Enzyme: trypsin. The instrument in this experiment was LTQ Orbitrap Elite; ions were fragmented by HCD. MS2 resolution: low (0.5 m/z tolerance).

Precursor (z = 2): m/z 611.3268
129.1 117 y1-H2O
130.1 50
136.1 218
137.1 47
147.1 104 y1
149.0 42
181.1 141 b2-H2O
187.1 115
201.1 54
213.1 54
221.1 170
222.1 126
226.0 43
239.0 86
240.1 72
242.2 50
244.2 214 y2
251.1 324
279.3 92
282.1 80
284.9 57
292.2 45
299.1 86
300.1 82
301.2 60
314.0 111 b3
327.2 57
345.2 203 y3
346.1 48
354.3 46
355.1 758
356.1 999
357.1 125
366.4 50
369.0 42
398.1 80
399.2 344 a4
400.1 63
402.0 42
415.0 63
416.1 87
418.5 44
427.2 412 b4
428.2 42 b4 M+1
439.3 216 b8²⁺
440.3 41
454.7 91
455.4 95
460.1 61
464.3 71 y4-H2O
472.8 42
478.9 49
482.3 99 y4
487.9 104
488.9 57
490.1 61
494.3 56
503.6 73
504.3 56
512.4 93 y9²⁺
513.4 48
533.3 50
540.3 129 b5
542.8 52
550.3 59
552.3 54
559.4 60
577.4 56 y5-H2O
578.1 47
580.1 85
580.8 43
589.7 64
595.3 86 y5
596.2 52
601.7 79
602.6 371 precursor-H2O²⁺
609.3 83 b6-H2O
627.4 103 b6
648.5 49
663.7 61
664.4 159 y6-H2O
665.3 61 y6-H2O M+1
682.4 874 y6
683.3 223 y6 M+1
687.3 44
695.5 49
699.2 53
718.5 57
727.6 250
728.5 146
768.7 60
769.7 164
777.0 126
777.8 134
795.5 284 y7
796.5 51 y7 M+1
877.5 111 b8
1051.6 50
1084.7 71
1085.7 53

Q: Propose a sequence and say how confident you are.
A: [Gln->pyro-Glu]-QSDLISLHTPK (confidence 99%)